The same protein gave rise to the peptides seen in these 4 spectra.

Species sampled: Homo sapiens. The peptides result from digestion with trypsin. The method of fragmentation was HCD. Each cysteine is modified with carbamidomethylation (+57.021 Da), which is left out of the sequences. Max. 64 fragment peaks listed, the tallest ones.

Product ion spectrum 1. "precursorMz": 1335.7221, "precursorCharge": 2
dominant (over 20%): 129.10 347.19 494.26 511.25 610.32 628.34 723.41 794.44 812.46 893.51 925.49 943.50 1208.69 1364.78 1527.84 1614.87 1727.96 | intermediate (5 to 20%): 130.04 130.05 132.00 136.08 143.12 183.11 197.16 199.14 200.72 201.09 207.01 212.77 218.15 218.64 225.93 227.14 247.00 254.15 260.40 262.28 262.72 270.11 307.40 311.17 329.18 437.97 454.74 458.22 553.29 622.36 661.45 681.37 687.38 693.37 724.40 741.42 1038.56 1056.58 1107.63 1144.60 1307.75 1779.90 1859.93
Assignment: GLGTEAVLAMLSYGVTTLGLTKFEAK
How sure: near certain, 99%
Competing matches: none found
Peak labels: {"893.51": "y(8)+", "1364.78": "y(13)+", "723.41": "y(6)+", "494.26": "y(4)+", "812.46": "b(9)+", "1208.69": "y(11)+", "610.32": "b(7)-H2O+", "1614.87": "y(15)+", "511.25": "b(6)-H2O+", "943.50": "b(10)+", "1527.84": "y(14)+", "794.44": "b(9)-H2O+", "628.34": "b(7)+", "925.49": "b(10)-H2O+", "1727.96": "y(16)+", "129.10": "y(1)-H2O+", "347.19": "y(3)+", "218.15": "y(2)+", "329.18": "b(4)+", "1056.58": "b(11)+", "1307.75": "y(12)+", "622.36": "y(5)+", "1107.63": "y(10)+", "741.42": "b(8)+", "1038.56": "b(11)-H2O+", "311.17": "b(4)-H2O+", "143.12": "a(2)+", "458.22": "b(5)+", "201.09": "internal-EA", "136.08": "Y immonium"}

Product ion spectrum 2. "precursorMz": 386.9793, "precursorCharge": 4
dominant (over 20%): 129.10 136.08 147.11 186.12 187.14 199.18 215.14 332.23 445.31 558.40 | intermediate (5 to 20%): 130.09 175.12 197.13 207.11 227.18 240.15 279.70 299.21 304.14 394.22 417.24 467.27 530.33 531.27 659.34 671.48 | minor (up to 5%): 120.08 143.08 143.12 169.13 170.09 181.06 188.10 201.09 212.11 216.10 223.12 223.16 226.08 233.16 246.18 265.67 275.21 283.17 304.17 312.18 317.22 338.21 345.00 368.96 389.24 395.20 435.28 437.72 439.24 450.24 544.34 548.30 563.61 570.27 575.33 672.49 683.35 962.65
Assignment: M[Oxidation]RLNQNTLLLGKK
How sure: near certain, 99%
Competing matches: none found
Peak labels: {"445.31": "y(4)+", "332.23": "y(3)+", "129.10": "y(1)-H2O+", "558.40": "y(5)+", "187.14": "internal-TL-CO", "186.12": "internal-GK", "147.11": "y(1)+", "199.18": "internal-LL-CO", "215.14": "internal-TL", "531.27": "b(4)+", "671.48": "y(6)+", "240.15": "b(2)-CH4SO+", "130.09": "y(1)-NH3+", "417.24": "b(3)+", "467.27": "b(4)-CH4SO+", "659.34": "b(5)+", "304.14": "b(2)+", "299.21": "internal-LGK", "279.70": "y(5)++", "227.18": "internal-LL", "197.13": "internal-TL-H2O", "275.21": "y(2)+", "223.16": "y(4)++", "216.10": "internal-NT", "389.24": "a(3)+", "188.10": "internal-NT-CO", "435.28": "y(8)-NH3++", "437.72": "b(7)++"}

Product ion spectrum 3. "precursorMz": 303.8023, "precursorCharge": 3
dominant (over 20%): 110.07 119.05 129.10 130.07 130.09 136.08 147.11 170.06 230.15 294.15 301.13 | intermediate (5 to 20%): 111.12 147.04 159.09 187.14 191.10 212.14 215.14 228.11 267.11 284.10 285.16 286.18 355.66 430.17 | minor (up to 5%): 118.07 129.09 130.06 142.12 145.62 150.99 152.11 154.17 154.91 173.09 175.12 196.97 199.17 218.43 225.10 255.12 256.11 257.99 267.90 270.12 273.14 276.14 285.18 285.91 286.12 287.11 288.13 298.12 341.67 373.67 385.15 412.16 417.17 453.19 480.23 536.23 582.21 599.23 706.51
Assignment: YHEWM[Oxidation]K
How sure: near certain, 99%
Competing matches: none found
Peak labels: {"136.08": "Y immonium", "129.10": "y(1)-H2O+", "301.13": "b(2)+", "294.15": "y(2)+", "130.09": "y(1)-NH3+", "110.07": "H immonium", "147.11": "y(1)+", "230.15": "y(2)-CH4SO+", "430.17": "b(3)+", "267.11": "internal-HE", "159.09": "W immonium", "273.14": "a(2)+", "341.67": "y(5)-CH4SO++", "453.19": "internal-HEW", "276.14": "y(2)-H2O+", "412.16": "b(3)-H2O+", "480.23": "y(3)+", "373.67": "y(5)++"}

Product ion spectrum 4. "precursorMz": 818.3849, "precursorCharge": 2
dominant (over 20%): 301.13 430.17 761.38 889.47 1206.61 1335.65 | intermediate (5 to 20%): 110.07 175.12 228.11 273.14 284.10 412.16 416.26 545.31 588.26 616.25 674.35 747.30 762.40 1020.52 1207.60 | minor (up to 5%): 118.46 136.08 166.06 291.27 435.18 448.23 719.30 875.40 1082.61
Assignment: YHEWMKSEELQR
How sure: near certain, 99%
Competing matches: none found
Peak labels: {"301.13": "b(2)+", "430.17": "b(3)+", "761.38": "y(6)+", "1335.65": "y(10)+", "1206.61": "y(9)+", "889.47": "y(7)+", "616.25": "b(4)+", "1020.52": "y(8)+", "747.30": "b(5)+", "416.26": "y(3)+", "273.14": "a(2)+", "412.16": "b(3)-H2O+", "588.26": "a(4)+", "175.12": "y(1)+", "110.07": "H immonium", "674.35": "y(5)+", "545.31": "y(4)+", "719.30": "a(5)+", "875.40": "b(6)+", "136.08": "Y immonium"}

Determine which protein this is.
Alpha/beta-tubulin-N-acetyltransferase 9 (NAT9, Q9BTE0).

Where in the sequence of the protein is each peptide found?
MRLNQNTLLLGKK (1-13), YHEWMK (28-33), YHEWMKSEELQR (28-39), GLGTEAVLAMLSYGVTTLGLTKFEAK (119-144).

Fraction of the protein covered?
25%, that is 51 of 207 residues.